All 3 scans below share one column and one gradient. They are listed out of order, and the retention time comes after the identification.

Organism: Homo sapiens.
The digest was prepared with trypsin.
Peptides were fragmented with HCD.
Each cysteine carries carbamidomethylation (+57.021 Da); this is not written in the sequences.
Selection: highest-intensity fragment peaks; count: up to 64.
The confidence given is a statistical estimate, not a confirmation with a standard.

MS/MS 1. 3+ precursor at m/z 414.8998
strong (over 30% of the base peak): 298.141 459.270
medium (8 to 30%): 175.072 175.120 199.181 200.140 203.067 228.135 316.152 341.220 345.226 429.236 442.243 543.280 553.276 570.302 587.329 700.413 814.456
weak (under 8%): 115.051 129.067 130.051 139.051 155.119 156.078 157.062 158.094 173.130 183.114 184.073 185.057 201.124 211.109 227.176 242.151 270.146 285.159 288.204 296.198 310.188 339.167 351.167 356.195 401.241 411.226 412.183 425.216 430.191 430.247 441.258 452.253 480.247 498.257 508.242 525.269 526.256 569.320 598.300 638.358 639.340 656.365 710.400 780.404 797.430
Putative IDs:
- DSLINLQNGIR (prob. 99%)
What each peak is:
- y1+, 175.120
- y2+, 288.204
- y3+, 345.226
- y4+, 459.270
- y5+, 587.329
- y6+, 700.413
- y7+, 814.456
- b2+, 203.067
- b3+, 316.152
- b4+, 429.236
- b5+, 543.280
- b6+, 656.365
- y1-NH3+, 158.094
- y4-H2O+, 441.258
- y4-NH3+, 442.243
- y5-NH3+, 570.302
- y7-NH3+, 797.430
- b2-H2O+, 185.057
- b3-H2O+, 298.141
- b4-H2O+, 411.226
- b5-H2O+, 525.269
- b5-NH3+, 526.256
- b6-H2O+, 638.358
- b6-NH3+, 639.340
- a2+, 175.072
- a4+, 401.241
- internal SL-CO, 173.130
- internal SL-H2O, 183.114
- internal LI-CO, 199.181
- internal IN-CO, 200.140
- internal SL, 201.124
- internal LI, 227.176
- internal IN, 228.135
- internal LQ, 242.151
- internal NGI, 285.159
- internal LIN, 341.220
- internal NLQ, 356.195
Eluted at 42.0 min

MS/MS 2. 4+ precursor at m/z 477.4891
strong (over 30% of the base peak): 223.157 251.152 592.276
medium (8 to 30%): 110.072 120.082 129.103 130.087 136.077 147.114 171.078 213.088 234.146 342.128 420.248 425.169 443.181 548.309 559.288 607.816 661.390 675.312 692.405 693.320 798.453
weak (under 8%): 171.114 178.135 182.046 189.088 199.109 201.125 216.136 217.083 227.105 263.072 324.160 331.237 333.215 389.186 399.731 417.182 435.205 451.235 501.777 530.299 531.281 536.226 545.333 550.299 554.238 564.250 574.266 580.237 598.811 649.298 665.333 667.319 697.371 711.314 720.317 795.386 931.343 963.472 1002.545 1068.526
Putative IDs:
- HIPEDTPN(deam)GFHLQSVSK (prob. 99%)
What each peak is:
- y1+, 147.114
- y2+, 234.146
- y3+, 333.215
- y4+, 420.248
- y5+, 548.309
- y6+, 661.390
- y7+, 798.453
- y7++, 399.731
- y9+, 1002.545
- y9++, 501.777
- y10++, 559.288
- y11++, 607.816
- b2+, 251.152
- b5+, 592.276
- b6+, 693.320
- y1-H2O+, 129.103
- y1-NH3+, 130.087
- y2-H2O+, 216.136
- y5-H2O+, 530.299
- y5-NH3+, 531.281
- y11-H2O++, 598.811
- b5-H2O+, 574.266
- b6-H2O+, 675.312
- a2+, 223.157
- a6+, 665.333
- internal TP-CO, 171.114
- internal DT-CO, 189.088
- internal TP, 199.109
- internal PN(deam), 213.088
- internal DT, 217.083
- internal PE, 227.105
- internal PN(deam)GF, 417.182
- internal PEDT, 443.181
- internal PN(deam)GFH, 554.238
- internal PN(deam)GFHL, 667.319
- H immonium, 110.072
- F immonium, 120.082
Eluted at 36.5 min

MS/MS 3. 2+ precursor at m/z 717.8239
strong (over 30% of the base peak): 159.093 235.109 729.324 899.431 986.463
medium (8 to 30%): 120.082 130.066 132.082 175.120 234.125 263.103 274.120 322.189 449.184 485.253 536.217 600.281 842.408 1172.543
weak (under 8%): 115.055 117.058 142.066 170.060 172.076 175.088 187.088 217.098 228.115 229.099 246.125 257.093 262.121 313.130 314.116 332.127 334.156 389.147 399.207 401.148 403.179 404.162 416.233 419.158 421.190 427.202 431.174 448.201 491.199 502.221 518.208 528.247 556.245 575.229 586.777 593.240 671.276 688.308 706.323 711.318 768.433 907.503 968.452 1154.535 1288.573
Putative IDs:
- N(deam)FWSGLEDYFR (prob. 99%)
What each peak is:
- y1+, 175.120
- y2+, 322.189
- y3+, 485.253
- y4+, 600.281
- y5+, 729.324
- y6+, 842.408
- y7+, 899.431
- y8+, 986.463
- y9+, 1172.543
- y9++, 586.777
- b2+, 263.103
- b3+, 449.184
- b4+, 536.217
- b5+, 593.240
- b6+, 706.323
- y5-H2O+, 711.318
- y8-H2O+, 968.452
- y9-H2O+, 1154.535
- b3-H2O+, 431.174
- b4-H2O+, 518.208
- b5-H2O+, 575.229
- b6-H2O+, 688.308
- a2+, 235.109
- a3+, 421.190
- internal WS-CO, 246.125
- internal WS, 274.120
- internal FW, 334.156
- F immonium, 120.082
- W immonium, 159.093
Eluted at 58.2 min